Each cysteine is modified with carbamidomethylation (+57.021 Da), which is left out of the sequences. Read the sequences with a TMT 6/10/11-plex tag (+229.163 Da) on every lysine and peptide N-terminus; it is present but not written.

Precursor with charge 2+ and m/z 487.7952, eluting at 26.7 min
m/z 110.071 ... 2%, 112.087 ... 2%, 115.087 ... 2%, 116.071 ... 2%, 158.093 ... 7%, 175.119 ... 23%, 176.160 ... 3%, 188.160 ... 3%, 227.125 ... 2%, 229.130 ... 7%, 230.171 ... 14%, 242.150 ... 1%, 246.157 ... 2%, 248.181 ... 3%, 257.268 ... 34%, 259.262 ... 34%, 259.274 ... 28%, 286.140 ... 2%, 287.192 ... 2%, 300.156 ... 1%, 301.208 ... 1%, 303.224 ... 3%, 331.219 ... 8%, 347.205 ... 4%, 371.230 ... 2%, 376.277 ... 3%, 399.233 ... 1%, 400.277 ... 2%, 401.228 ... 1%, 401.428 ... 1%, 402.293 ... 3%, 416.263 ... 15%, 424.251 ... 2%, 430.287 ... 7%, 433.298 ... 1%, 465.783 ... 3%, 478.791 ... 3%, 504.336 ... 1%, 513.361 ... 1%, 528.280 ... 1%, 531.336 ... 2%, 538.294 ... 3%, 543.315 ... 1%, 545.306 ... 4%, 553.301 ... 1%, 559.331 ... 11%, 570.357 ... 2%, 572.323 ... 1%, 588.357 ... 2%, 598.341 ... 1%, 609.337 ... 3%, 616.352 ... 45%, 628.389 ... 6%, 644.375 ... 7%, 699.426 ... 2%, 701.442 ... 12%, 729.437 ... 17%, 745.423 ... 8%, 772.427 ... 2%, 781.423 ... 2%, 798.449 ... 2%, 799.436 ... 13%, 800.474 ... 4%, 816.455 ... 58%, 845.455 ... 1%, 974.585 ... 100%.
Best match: TVEGIAR
Confidence: 0.99
Competing matches: none close
PTMs: only the fixed ones
Calculated monoisotopic mass: 973.5759 Da
Species: Bacillus subtilis
Observed mass: 973.576 Da
Peak labels: y1 = 175.12; y2 = 246.16; y4 = 416.26; y5 = 545.31; y6 = 644.38; b1 = 331.22; b2 = 430.29; b3 = 559.33; b4 = 616.35; b5 = 729.44; b6 = 800.47; y1-17 = 158.09; y2-17 = 229.13; y4-17 = 399.23; y5-17 = 528.28; b4-18 = 598.34; a1 = 303.22; a2 = 402.29; a3 = 531.34; a4 = 588.36; a5 = 701.44; p-18^2+ = 478.79; p = 974.59; int. GIA = 242.15; int. VEG = 286.14; int. EGI = 300.16; R-17 immonium = 112.09; tag ion = 230.17

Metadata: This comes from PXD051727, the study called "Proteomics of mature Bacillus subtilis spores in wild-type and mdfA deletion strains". Taxonomy: Bacillus subtilis PY79. Conditions of this sample: strain: PY79; material: mature spores; extract: high pH reversed-phase peptide fraction; fraction: 4. The protease used was trypsin. Instrument: Orbitrap Fusion.